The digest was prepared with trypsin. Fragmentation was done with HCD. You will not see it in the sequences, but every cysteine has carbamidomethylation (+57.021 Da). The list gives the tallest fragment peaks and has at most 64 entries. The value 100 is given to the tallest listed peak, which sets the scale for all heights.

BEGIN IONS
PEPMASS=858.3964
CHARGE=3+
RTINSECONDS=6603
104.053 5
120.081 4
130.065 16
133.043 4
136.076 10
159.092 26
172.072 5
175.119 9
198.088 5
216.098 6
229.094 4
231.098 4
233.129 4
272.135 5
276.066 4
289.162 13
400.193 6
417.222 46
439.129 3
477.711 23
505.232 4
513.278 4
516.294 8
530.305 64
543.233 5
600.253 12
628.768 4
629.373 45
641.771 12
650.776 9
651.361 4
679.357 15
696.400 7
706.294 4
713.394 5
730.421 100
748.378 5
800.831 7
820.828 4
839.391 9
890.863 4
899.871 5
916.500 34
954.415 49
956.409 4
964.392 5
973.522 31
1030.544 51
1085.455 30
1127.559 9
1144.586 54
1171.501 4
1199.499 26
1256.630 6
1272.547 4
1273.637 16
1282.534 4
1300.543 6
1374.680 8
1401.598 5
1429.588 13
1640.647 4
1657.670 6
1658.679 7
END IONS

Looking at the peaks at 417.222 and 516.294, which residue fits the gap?
A residue mass of 99.068, that of valine (V), matches the observed gap of 99.072.

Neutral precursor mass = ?
It is 2572.167 Da, since (m/z − 1.00728) × 3 gives that value.

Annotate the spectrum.
175.119 -> y1; 289.162 -> y2; 530.305 -> y4; 629.373 -> y5; 730.421 -> y6; 916.500 -> y7; 973.522 -> y8; 1030.544 -> y9; 1144.586 -> y10; 1273.637 -> y11; 1374.680 -> y12; 417.222 -> b3; 516.294 -> b4; 679.357 -> b5; 839.391 -> b6; 954.415 -> b7; 477.711 -> b7++; 1085.455 -> b8; 543.233 -> b8++; 1199.499 -> b9; 600.253 -> b9++; 1300.543 -> b10; 650.776 -> b10++; 1429.588 -> b11; 800.831 -> b13++; 1657.670 -> b14; 272.135 -> y2-NH3; 513.278 -> y4-NH3; 713.394 -> y6-NH3; 1127.559 -> y10-NH3; 1282.534 -> b10-H2O; 641.771 -> b10-H2O++; 706.294 -> b11-H2O++; 1640.647 -> b14-NH3; 820.828 -> b14-NH3++; 964.392 -> b16-NH3++; 233.129 -> a2; 651.361 -> a5; 1171.501 -> a9; 1272.547 -> a10; 1401.598 -> a11; 172.072 -> int(NG); 198.088 -> int(NT-H2O); 216.098 -> int(NT); 229.094 -> int(NGG); 231.098 -> int(TE); 276.066 -> int(CD); 439.129 -> int(YCD); 104.053 -> immonium M; 133.043 -> immonium C(cam); 136.076 -> immonium Y; 159.092 -> immonium W; 1658.679 -> b14 iso1

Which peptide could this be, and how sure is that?
PYRVYCDMNTENGGWTVIQNR 99%

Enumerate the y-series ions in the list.
y1, y2, y4, y5, y6, y7, y8, y9, y10, y11 and y12.

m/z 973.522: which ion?
At m/z 973.522 the ion is y8, which denotes the last 8 residues (GWTVIQNR), charge 1+.

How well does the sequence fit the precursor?
With a calculated m/z of 858.3935, the error comes to +3.4 ppm.

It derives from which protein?
Fibrinogen beta chain (FGB, P02675), residues 265 to 285.